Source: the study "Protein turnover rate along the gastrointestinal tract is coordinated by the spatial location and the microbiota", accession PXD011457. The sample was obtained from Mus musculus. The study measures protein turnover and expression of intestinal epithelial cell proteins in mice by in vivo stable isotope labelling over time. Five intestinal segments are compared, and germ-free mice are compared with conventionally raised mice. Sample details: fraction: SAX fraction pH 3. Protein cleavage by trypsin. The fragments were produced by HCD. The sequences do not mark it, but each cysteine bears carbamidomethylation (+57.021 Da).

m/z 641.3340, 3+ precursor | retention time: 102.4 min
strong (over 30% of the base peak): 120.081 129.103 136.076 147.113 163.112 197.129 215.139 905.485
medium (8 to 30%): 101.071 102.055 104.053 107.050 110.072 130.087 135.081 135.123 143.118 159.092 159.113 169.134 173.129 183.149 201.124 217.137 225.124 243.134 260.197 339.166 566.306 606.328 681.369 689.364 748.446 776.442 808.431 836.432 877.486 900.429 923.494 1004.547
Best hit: ELNARPLEVFM[Oxidation]CSVLK
P(correct): 90%
Alternative assignments: none found
PTMs: oxidation on M11
Formula: C84H140N22O25S2
Precursor error: +0.0 ppm
Intensity explained: 60%
Cleavages seen: 7 of 15
From protein: Small COPII coat GTPase SAR1B (Sar1b, Q9CQC9)
Location: 167-182
Organism: Mus musculus
Measured neutral mass: 1920.980 Da
Stretches of unproven order: E1-L2, N3-P6, L7-E8, F10-M11, C12-V14
Explained peaks:
102.055: a1
104.053: imm(M)
120.081: imm(F)
129.103: y1-H2O
130.087: y1-NH3
147.113: y1
215.139: a2
225.124: b2-H2O
243.134: b2
260.197: y2
339.166: b3-H2O
566.306: b5-H2O
606.328: y5
681.369: b6
689.364: y6-CH4SO
776.442: b7-H2O
836.432: y7-CH4SO
900.429: y7
905.485: b8-H2O
923.494: b8
1004.547: b9-H2O